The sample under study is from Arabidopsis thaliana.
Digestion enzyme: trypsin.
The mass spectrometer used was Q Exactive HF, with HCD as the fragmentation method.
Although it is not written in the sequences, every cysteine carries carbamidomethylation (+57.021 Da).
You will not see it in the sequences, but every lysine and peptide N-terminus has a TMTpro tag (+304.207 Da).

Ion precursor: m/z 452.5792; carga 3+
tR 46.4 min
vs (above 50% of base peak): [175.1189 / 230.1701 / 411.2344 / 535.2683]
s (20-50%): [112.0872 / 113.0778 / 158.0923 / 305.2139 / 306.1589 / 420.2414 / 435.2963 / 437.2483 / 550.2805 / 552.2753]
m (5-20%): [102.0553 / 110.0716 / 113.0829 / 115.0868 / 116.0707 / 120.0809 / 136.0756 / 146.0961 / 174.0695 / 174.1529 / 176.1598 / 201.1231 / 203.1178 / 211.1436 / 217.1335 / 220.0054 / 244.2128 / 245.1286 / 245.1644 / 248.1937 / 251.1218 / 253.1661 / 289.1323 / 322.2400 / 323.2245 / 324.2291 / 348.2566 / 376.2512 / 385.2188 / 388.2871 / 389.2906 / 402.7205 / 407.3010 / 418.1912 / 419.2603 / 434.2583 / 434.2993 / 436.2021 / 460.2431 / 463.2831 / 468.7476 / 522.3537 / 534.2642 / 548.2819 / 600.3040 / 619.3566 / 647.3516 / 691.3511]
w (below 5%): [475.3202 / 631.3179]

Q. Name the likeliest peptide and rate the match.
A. DDIRDYVR
P(correct): 0.98
Other contenders: nothing close

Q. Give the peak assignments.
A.
| m/z | ion |
|---|---|
| 112.0872 | imm. R-NH3 |
| 136.0756 | imm. Y |
| 158.0923 | y1-NH3 |
| 175.1189 | y1 |
| 305.2139 | intact tag |
| 385.2188 | int(DIR) |
| 402.7205 | y6-NH3^2+ |
| 411.2344 | y6^2+ |
| 420.2414 | b1 |
| 437.2483 | y3 |
| 460.2431 | b5^2+ |
| 468.7476 | y7^2+ |
| 534.2642 | y4-H2O |
| 535.2683 | b2 |
| 548.2819 | int(IRDY) |
| 552.2753 | y4 |
| 691.3511 | y5-NH3 |

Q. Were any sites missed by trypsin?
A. Missed cleavage count: 1; located after R4.

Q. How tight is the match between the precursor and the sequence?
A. The calculated m/z comes out at 452.5795, for an error of -0.6 ppm.

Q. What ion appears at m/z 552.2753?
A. m/z 552.2753 = y4; the last 4 residues (DYVR), charge 1+.

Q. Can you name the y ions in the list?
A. y1, y3, y4, y6 and y7.